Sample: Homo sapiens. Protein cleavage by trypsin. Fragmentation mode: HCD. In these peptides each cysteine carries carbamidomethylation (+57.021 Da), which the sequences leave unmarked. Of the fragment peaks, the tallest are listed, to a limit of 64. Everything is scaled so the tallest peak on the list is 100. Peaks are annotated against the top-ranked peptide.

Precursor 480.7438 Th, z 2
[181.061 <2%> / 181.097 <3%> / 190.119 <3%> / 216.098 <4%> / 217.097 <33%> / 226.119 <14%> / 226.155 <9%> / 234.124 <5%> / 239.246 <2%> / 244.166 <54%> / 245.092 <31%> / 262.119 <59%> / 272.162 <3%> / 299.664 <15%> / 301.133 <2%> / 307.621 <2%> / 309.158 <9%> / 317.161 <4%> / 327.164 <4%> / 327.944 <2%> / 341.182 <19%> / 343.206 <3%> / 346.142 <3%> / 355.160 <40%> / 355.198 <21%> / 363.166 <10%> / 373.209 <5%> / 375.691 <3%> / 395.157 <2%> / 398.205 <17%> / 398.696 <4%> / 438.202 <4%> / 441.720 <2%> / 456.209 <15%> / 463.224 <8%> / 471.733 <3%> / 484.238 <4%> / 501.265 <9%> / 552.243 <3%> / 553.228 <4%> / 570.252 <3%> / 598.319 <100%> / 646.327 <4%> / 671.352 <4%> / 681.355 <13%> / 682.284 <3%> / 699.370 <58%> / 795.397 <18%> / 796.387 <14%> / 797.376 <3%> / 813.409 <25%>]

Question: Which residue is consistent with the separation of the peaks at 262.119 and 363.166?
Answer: Here the gap is 101.047, a match for threonine (T) with its residue mass of 101.048.

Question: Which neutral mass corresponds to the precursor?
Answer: 959.473 Da = 2 × (m/z − 1.00728).

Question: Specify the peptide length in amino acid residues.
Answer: A total of 8 residues.

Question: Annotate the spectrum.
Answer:
244.166	y2
373.209	y3
501.265	y4
598.319	y5
299.664	y5²⁺
699.370	y6
813.409	y7
262.119	b2
363.166	b3
226.155	y2-H2O
355.198	y3-H2O
484.238	y4-NH3
681.355	y6-H2O
341.182	y6-H2O²⁺
795.397	y7-H2O
796.387	y7-NH3
398.205	y7-H2O²⁺
398.696	y7-NH3²⁺
245.092	b2-NH3
346.142	b3-NH3
234.124	a2
471.733	precursor-H2O²⁺
216.098	int(NT)
226.119	int(PQ)
309.158	int(TPQ-H2O)
327.164	int(TPQ)
355.160	int(PQQ[Deamidated])
456.209	int(TPQQ[Deamidated])

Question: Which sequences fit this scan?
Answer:
* FNTPQQ[Deamidated]PK - high, 98%

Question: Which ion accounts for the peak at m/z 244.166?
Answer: At m/z 244.166 the ion is y2, which denotes the last 2 residues (PK), charge 1+.

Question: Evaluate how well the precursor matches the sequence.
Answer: Using the theoretical m/z of 480.7429, one obtains an error of +1.9 ppm.